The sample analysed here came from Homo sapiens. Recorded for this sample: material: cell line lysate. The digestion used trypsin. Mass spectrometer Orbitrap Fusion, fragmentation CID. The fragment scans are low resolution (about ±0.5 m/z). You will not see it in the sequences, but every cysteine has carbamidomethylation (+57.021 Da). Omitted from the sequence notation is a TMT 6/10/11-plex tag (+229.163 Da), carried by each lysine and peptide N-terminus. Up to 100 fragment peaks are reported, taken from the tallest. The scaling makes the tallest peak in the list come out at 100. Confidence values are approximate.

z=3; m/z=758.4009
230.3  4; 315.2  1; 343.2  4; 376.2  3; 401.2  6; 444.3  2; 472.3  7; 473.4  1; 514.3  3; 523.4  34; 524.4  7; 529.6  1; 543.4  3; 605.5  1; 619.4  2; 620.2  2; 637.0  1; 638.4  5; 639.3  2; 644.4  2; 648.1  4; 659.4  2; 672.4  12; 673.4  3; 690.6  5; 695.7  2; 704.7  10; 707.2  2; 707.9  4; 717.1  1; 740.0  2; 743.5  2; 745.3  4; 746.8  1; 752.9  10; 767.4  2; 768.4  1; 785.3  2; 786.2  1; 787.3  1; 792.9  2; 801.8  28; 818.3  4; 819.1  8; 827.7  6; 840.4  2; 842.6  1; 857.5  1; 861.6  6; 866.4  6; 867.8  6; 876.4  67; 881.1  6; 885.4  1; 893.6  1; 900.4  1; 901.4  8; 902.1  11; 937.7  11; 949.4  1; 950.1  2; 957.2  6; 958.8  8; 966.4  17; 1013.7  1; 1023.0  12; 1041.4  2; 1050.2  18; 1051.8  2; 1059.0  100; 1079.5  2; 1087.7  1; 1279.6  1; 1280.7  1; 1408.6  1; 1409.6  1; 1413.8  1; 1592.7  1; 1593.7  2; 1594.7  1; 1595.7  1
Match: LEAELGNMQGLVEDFK with a sodium ion in place of a proton (+21.982 Da) (unlocalised)
Certainty: 90%
Protein: Keratin, type II cytoskeletal 8 (KRT8, P05787)
Species: Homo sapiens
Observed mass: 2272.181 Da
Fragment assignments:
- b1, 343.2
- y1, 376.2
- b2, 472.3
- b2 M+1, 473.4
- y2, 523.4
- y2 M+1, 524.4
- b3, 543.4
- y3, 638.4
- y3 M+1, 639.3
- y9^2+, 659.4
- b4, 672.4
- b4 M+1, 673.4
- y11^2+, 745.3
- b5-H2O, 767.4
- b5-H2O M+1, 768.4
- y12^2+, 801.8
- b13^2+, 818.3
- b14^2+, 876.4
- y14^2+, 901.4
- y15-H2O^2+, 957.2
- y15^2+, 966.4
- y7, 1059.0